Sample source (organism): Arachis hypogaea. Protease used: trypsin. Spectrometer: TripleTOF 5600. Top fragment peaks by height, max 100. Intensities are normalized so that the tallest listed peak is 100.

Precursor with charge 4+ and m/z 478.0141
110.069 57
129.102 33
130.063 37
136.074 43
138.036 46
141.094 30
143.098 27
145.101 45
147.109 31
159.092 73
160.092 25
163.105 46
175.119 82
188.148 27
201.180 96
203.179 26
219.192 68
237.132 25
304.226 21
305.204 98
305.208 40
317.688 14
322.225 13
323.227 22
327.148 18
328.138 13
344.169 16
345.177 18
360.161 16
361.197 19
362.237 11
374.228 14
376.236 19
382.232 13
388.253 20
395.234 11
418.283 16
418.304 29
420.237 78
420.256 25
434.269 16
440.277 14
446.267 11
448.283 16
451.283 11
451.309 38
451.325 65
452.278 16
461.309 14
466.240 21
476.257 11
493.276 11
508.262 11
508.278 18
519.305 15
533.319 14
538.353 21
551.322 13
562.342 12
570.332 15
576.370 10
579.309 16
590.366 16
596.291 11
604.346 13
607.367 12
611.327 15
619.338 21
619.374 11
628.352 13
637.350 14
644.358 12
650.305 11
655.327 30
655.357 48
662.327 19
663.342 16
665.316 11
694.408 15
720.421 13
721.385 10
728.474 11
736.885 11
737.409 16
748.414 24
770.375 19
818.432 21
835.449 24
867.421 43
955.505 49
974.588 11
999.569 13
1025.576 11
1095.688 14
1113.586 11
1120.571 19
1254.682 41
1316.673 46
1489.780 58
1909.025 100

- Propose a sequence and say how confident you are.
  [iTRAQ8plex]-DGVGRPRPDFFWR (confident)

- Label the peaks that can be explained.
  * 175.12 = y_1 +R
* 361.20 = y_2 +W
* 508.26 = y_3 +F
* 655.33 = y_4 +F
* 770.38 = y_5 +D
* 867.42 = y_6 +P
* 1120.57 = y_8 +PR
* 1489.78 = y_12
* 420.24 = b_1 +[iTRAQ8plex]-D
* 395.23 = b_5^2+
* 570.33 = b_8^2+ +PRP
* 1254.68 = b_9 +D
* 344.17 = y_2-NH3
* 1316.67 = y_10-NH3
* 736.89 = y_12-NH3^2+
* 1025.58 = b_7-NH3
* 619.34 = b_9-NH3^2+
* 466.24 = int. PRPD
* 159.09 = imm W